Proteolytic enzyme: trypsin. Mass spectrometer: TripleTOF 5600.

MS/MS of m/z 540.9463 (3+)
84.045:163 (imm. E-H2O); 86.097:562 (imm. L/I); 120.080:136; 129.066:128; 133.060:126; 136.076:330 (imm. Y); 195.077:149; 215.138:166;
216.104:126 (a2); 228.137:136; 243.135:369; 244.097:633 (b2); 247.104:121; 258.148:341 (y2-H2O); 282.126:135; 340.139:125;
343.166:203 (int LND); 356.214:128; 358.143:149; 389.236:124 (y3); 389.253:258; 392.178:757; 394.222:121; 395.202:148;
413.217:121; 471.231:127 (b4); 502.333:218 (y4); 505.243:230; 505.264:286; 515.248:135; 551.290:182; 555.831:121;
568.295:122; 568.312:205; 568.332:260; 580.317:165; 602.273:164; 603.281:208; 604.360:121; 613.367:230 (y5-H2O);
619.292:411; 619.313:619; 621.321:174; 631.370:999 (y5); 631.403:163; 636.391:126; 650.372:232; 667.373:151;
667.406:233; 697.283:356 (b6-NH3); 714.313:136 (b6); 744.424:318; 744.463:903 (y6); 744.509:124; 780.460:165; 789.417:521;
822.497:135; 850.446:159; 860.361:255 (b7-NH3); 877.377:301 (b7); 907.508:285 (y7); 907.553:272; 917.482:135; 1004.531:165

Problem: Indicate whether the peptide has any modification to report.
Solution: No.

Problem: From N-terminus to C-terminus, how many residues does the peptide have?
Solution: A total of 13 residues.

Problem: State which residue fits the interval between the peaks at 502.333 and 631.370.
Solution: They sit 129.037 apart, and that matches glutamate (E) (residue mass 129.043).

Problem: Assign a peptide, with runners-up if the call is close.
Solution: DQLNDQYLELLEK (confidence 99%)

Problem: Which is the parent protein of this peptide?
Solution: Coiled-coil domain-containing protein 93 (CCDC93, Q567U6), residues 589 to 601.

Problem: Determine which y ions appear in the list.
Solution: y3, y4, y5, y6 and y7.